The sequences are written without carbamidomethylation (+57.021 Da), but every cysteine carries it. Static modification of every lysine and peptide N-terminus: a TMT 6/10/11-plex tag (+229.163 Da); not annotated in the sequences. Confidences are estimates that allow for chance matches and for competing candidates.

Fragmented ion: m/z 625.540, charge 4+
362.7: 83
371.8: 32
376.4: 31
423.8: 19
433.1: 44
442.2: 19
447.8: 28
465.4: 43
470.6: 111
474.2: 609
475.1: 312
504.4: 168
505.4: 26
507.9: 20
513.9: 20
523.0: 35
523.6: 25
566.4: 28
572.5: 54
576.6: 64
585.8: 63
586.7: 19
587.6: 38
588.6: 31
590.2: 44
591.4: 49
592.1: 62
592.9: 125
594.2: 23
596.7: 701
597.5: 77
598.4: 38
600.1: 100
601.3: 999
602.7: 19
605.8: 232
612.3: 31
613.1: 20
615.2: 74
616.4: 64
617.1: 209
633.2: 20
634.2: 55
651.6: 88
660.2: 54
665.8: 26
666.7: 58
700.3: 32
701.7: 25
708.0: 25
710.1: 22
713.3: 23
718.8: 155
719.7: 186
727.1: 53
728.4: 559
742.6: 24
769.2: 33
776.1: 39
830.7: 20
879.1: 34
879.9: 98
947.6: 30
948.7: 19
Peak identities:
376.4	y1 +K
504.4	y3 +GA
605.8	y9-H2O++
718.8	y11-H2O++
474.2	b6-H3PO4++
651.6	b9-H3PO4++
601.3	precursor-H3PO4++++
505.4	y3 isotope
Putative peptide: CHAEHT(+79.97)PEEEIDHTGAK
Estimated confidence: confident
Mods: phosphorylation on T6
Formula: C96[13C]8H162N27[15N]2O38PS
Monoisotopic mass: 2498.1303 Da
Bonds covered: 2 of 16
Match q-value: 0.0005
From protein: Heat shock 70 kDa protein 4L (Hspa4l, P48722)
Protein's organism: Mus musculus
Neutral mass: 2498.131 Da
Stretches of unproven order: C1-T14, G15-A16

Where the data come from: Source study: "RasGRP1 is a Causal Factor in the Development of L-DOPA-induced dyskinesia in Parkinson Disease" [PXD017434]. Species: Mus musculus. Experimental condition: material: striatum; treatment: L-DOPA; extract: phosphopeptide enrichment (Fe-NTA). The digestion used trypsin. Spectra were acquired by CID fragmentation; the instrument was Orbitrap Fusion. Fragments were measured at unit resolution, so match them within 0.5 m/z.